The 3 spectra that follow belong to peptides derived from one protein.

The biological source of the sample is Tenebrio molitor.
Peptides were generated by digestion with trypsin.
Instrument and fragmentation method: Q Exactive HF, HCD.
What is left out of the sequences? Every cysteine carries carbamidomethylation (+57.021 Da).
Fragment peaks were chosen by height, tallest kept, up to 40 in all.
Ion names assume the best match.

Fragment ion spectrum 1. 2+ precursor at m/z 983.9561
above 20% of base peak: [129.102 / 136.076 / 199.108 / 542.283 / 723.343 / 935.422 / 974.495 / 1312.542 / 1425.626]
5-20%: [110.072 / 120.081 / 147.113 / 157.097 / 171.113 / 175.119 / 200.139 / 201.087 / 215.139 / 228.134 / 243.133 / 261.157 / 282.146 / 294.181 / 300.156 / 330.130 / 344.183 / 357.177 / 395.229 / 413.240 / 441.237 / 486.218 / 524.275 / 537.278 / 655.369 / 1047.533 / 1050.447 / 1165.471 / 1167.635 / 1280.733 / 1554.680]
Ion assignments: y8 = 935.422, y6 = 723.343, y11 = 1312.542, b5 = 542.283, b2 = 199.108, y12 = 1425.626, y1 = 175.119, y9 = 1050.447, y10 = 1165.471, a2 = 171.113, immonium F = 120.081, y13 = 1554.680, y4 = 537.278, b3-H2O = 282.146, int(TL) = 215.139, b5-H2O = 524.275, int(PTLE) = 441.237, b3 = 300.156, b4-H2O = 395.229, b4 = 413.240, int(LE) = 243.133, b6 = 655.369, int(TLE) = 344.183
Peptide call: TPTLELFDDPDGESFQR, 0.99

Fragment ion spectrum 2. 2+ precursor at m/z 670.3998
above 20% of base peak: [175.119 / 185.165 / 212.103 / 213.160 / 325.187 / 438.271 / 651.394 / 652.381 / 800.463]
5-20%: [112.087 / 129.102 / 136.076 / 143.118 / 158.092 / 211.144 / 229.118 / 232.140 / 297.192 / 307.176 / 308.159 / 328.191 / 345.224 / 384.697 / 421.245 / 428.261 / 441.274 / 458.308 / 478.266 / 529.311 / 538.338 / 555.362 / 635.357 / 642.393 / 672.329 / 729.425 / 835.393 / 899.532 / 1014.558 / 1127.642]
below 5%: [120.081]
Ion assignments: y1 = 175.119, y8 = 800.463, a2 = 185.165, b2 = 213.160, y7 = 729.425, y10 = 1014.558, y11 = 1127.642, y4 = 428.261, y9 = 899.532, y5 = 529.311, b4 = 441.274, y1-NH3 = 158.092, immonium R-NH3 = 112.087, y6 = 642.393
Peptide call: LVIDVASLTPGVR, 0.99

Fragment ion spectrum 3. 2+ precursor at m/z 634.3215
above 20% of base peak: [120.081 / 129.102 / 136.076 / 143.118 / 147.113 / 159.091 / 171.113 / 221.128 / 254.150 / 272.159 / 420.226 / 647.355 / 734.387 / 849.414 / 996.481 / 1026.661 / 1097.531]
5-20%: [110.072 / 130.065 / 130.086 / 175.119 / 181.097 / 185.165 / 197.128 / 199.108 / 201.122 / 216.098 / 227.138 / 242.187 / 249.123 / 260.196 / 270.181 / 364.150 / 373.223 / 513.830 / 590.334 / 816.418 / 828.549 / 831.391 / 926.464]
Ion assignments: a2 = 143.118, y1-H2O = 129.102, y8 = 849.414, int(TF-CO) = 221.128, b2 = 171.113, y7 = 734.387, immonium F = 120.081, y9 = 996.481, y10 = 1097.531, y3 = 420.226, y6 = 647.355, y1 = 147.113, b3-H2O = 254.150, b3 = 272.159, int(TF) = 249.123, y5 = 590.334, y1-NH3 = 130.086, int(TFD) = 364.150, y2 = 260.196, y2-H2O = 242.187
Peptide call: GITFDSGGLCLK, 0.99

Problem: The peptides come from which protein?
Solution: Cytosol aminopeptidase (GEV33_010613, A0A8J6HCZ0).

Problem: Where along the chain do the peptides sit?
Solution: TPTLELFDDPDGESFQR (176-192), GITFDSGGLCLK (284-295), LVIDVASLTPGVR (387-399).

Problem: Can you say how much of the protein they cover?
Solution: Sequence coverage: 42/528 residues, 8%.